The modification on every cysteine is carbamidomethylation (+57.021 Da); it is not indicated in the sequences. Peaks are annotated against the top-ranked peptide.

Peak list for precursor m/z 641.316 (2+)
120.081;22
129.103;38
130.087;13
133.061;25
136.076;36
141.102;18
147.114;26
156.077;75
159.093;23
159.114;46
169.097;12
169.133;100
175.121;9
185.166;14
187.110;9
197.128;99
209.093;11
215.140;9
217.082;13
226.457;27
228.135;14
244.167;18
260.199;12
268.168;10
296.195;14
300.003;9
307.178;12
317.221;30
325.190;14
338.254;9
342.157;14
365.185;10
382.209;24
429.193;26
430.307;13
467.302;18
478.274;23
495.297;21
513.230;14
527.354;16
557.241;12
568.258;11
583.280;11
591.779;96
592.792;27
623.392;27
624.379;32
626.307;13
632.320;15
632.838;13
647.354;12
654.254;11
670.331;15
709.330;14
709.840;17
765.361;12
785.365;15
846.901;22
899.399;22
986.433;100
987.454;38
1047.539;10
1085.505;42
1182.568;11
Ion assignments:
mz,ion
156.077,y1 +H
342.157,y2 +W
429.193,y3 +S
557.241,y4 +Q
670.331,y5 +I
785.365,y6 +D
899.399,y7 +N
986.433,y8 +S
1085.505,y9 +V
1182.568,y10 +P
591.779,y10^2+
197.128,b2 +VP
296.195,b3 +V
169.133,a2
632.320,prec-H2O^2+
513.230,PVSND internal
159.093,imm W
Peptide: VPVSNDIQSWH
Match confidence: almost certain, 99%
Elemental formula: C57H84N16O18
Monoisotopic mass: 1280.6149 Da
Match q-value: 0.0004
Specificity: one end was not made by the enzyme

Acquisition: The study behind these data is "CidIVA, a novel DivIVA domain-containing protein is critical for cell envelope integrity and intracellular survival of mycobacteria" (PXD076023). Sample details: organism: Mycobacterium smegmatis; material: cell lysate immunoprecipitate; treatment: anti-FLAG pull-down; time: 12 h growth. Protease for the digest: trypsin. Setup: orbitrap, HCD.